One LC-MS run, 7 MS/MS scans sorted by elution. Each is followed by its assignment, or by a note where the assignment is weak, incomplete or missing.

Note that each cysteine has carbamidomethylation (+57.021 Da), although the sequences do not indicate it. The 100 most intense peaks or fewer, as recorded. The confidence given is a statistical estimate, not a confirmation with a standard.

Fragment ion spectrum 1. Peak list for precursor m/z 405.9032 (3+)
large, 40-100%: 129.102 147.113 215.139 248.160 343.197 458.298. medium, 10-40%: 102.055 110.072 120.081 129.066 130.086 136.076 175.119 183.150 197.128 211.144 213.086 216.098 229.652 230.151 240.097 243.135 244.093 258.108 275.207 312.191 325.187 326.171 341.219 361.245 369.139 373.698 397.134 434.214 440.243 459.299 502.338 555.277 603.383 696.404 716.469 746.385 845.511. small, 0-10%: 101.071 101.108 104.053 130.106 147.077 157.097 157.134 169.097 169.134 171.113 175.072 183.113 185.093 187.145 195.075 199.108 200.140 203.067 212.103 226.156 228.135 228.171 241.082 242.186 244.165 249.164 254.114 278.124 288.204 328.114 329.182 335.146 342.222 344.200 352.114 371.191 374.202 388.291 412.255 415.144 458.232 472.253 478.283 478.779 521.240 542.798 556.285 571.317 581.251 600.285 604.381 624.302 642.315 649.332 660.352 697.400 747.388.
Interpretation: IEQEITNIKK
Confidence: 0.99
Other contenders: -
Bond coverage: 8 of 9; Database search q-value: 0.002; Measured neutral mass: 1214.688 Da
Fragment assignments:
* 147.113 = y1
* 275.207 = y2
* 388.291 = y3
* 502.338 = y4
* 603.383 = y5
* 716.469 = y6
* 845.511 = y7
* 243.135 = b2
* 371.191 = b3
* 129.102 = y1-H2O
* 130.086 = y1-NH3
* 478.283 = y8-H2O++
* 478.779 = y8-NH3++
* 542.798 = y9-H2O++
* 215.139 = a2
* 343.197 = a3
* 329.182 = int(ITN)
* 101.071 = immonium Q
* 101.108 = immonium K
* 102.055 = immonium E
* 130.106 = y1-H2O 13C
* 344.200 = a3 13C
* 604.381 = y5 13C

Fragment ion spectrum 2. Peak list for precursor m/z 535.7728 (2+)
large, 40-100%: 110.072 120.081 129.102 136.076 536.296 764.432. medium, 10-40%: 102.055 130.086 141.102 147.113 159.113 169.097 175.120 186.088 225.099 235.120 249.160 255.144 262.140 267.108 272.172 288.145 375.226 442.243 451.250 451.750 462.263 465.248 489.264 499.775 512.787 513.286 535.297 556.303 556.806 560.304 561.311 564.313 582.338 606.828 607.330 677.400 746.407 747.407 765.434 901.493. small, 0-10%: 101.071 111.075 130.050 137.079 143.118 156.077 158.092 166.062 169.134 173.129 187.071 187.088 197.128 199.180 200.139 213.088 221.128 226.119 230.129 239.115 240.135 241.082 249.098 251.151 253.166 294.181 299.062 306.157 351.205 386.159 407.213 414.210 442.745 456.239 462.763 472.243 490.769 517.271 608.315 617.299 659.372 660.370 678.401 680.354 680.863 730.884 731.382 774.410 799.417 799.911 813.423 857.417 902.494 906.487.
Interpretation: none found
Measured neutral mass: 1069.531 Da
Several fragments fit a peptide of similar m/z: VKENAGEESVANLDK, charge 3, m/z 534.94; its peaks: y1 147.113, y2 262.140, y3 375.226, y4 489.264, y5 560.304, y6 659.372, y7 746.407

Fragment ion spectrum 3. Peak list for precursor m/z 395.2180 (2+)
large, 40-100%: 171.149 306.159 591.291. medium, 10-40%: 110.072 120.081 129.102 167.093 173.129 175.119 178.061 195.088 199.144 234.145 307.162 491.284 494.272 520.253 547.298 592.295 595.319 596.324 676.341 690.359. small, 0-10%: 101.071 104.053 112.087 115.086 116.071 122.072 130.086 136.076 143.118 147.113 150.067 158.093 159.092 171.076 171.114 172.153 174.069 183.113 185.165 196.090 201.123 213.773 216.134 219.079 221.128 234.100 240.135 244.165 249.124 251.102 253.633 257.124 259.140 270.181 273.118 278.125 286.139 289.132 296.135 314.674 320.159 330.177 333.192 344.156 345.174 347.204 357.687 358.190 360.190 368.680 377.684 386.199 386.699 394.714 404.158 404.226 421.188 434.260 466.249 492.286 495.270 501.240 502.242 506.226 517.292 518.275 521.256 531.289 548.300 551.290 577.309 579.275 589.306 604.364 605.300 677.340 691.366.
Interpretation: VVAVDMR
Confidence: 0.90
Other contenders: -
Bond coverage: 6 of 6; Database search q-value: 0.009; Measured neutral mass: 788.421 Da
Fragment assignments:
* 175.119 = y1
* 306.159 = y2
* 421.188 = y3
* 520.253 = y4
* 591.291 = y5
* 690.359 = y6
* 199.144 = b2
* 270.181 = b3
* 158.093 = y1-NH3
* 289.132 = y2-NH3
* 404.158 = y3-NH3
* 502.242 = y4-H2O
* 171.149 = a2
* 143.118 = int(VA-CO)
* 171.114 = int(VA)
* 286.139 = int(AVD)
* 104.053 = immonium M
* 112.087 = immonium R-NH3
* 172.153 = a2 13C
* 307.162 = y2 13C
* 521.256 = y4 13C
* 592.295 = y5 13C
* 691.366 = y6 13C

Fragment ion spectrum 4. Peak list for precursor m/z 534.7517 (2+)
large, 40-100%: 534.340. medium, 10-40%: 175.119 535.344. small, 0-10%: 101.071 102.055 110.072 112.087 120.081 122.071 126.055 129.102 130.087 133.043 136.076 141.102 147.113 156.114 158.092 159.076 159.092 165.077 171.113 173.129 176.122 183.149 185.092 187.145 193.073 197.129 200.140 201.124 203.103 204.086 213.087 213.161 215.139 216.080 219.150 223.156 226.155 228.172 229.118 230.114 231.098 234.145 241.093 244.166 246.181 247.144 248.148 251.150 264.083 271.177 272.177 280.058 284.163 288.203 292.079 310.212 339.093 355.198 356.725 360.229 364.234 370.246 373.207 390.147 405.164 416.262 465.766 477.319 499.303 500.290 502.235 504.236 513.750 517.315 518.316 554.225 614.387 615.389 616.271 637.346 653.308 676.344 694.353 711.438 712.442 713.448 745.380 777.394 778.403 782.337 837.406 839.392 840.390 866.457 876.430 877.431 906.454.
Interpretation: no peptide assigned
Measured neutral mass: 1067.489 Da

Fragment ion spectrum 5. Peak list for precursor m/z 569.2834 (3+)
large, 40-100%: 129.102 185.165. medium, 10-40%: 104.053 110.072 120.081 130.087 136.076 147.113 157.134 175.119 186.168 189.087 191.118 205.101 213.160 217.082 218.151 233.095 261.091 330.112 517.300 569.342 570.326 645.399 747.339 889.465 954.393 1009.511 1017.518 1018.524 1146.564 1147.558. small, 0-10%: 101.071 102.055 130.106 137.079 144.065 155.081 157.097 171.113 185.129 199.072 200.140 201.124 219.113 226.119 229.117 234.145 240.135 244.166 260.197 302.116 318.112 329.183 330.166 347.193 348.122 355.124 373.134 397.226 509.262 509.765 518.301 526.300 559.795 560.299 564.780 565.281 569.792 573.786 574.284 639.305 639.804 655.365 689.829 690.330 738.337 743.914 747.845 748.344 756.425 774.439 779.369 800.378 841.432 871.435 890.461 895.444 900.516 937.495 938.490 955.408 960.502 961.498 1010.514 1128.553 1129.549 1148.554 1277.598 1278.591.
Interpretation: no peptide assigned
Measured neutral mass: 1704.828 Da

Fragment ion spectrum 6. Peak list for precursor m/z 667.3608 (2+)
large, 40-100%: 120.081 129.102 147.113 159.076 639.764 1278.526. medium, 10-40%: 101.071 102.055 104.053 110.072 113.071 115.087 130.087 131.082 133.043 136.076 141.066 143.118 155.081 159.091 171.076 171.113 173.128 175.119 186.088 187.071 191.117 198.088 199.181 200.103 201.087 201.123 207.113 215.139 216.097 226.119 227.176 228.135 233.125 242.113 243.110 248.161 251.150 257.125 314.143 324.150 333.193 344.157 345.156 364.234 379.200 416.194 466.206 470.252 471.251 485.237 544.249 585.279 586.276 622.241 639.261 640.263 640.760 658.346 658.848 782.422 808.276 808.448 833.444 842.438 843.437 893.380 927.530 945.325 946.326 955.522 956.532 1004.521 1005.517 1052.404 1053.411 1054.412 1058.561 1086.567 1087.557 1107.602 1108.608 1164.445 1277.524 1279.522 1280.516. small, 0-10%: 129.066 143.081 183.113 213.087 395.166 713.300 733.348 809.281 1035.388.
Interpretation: RLDELSQLMTK
Confidence: 0.60
Other contenders: -
Measured neutral mass: 1332.707 Da
Fragment assignments:
* 147.113 = y1
* 248.161 = y2
* 379.200 = y3
* 842.438 = b7
* 955.522 = b8
* 1086.567 = b9
* 129.102 = y1-H2O
* 130.087 = y1-NH3
* 927.530 = a8
* 1058.561 = a9
* 658.848 = prec-NH3++
* 101.071 = immonium Q
* 102.055 = immonium E
* 104.053 = immonium M
* 843.437 = b7 13C
* 956.532 = b8 13C

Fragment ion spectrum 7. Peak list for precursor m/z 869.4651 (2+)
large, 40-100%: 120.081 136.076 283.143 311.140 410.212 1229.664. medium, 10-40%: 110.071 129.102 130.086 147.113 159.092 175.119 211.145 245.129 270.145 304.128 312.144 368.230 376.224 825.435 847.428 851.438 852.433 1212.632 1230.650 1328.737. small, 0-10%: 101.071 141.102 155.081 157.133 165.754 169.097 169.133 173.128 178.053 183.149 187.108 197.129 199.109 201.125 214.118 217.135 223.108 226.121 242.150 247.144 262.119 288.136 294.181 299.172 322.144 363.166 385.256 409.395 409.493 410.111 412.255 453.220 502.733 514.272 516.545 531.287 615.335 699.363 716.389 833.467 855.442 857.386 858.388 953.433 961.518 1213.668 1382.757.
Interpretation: not identified
Measured neutral mass: 1736.916 Da

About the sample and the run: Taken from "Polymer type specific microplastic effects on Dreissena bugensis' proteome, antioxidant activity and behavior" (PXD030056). The sample originates from Dreissena rostriformis bugensis. Protein digestion was performed with trypsin. Mass spectrometer: Q Exactive HF-X.